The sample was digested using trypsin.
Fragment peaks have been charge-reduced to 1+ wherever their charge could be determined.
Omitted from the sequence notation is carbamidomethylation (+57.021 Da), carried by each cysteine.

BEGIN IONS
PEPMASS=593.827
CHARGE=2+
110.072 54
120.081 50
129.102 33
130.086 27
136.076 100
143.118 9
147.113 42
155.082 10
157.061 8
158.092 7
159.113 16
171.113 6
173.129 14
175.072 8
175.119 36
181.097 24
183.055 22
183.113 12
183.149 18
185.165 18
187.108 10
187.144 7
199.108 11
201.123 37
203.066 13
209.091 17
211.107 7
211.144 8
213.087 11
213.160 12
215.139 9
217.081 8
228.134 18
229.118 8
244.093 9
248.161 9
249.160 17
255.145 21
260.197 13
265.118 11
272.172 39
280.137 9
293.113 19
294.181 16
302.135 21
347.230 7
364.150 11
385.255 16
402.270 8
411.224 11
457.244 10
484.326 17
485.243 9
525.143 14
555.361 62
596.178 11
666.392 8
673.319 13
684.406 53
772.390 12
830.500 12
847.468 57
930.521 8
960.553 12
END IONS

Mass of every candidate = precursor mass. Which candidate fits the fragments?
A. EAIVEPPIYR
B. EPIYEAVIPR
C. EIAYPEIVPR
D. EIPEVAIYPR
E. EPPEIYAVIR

Choice B, EPIYEAVIPR.

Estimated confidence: 99%
Peak annotations: 136.076 (immonium Y); 158.092 (y1-NH3); 175.119 (y1); 199.108 (a2); 209.091 (b2-H2O); 255.145 (y2-NH3); 272.172 (y2); 364.150 (int YEA); 385.255 (y3); 484.326 (y4); 485.243 (b4-H2O); 555.361 (y5); 666.392 (y6-H2O); 684.406 (y6); 847.468 (y7); 960.553 (y8)